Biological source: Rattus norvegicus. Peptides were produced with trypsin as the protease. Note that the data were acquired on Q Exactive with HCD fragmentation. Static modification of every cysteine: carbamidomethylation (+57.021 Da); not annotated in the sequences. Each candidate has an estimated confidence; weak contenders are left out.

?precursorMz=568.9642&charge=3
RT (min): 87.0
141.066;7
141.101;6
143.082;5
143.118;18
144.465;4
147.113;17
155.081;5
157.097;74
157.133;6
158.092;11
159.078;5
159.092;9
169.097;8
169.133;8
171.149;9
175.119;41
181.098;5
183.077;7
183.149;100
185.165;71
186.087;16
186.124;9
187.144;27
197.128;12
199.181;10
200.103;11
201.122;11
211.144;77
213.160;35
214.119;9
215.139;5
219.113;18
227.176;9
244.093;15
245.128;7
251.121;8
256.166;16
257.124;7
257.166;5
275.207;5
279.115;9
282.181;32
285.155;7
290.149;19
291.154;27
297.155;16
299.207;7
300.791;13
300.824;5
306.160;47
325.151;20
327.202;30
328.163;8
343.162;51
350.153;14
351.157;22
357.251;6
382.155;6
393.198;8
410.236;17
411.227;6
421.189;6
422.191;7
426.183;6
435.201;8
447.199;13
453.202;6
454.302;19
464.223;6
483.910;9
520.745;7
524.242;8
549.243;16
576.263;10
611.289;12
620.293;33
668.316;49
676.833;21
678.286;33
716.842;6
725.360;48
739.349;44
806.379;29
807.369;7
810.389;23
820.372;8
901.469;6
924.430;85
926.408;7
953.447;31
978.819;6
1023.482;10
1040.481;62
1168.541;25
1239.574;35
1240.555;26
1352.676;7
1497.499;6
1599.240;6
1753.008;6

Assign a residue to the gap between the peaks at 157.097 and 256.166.
The step is 99.069; valine (V) has residue mass 99.068 and matches it.

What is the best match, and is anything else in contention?
GVVPLAQSFKENEMR 0.99

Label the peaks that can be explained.
b2 at 157.097; y1-17 at 158.092; y1 at 175.119; b3 at 256.166; int. PLA at 282.181; y2 at 306.160; y3 at 435.201; y12^3 at 483.910; y8^2 at 520.745; y4 at 549.243; y9-17^2 at 576.263; y10-18^2 at 611.289; y10^2 at 620.293; y11-17^2 at 668.316; y11^2 at 676.833; y5 at 678.286; y12-17^2 at 716.842; y12^2 at 725.360; y6 at 806.379; y7 at 953.447; y8 at 1040.481; y9 at 1168.541; y10 at 1239.574; y11 at 1352.676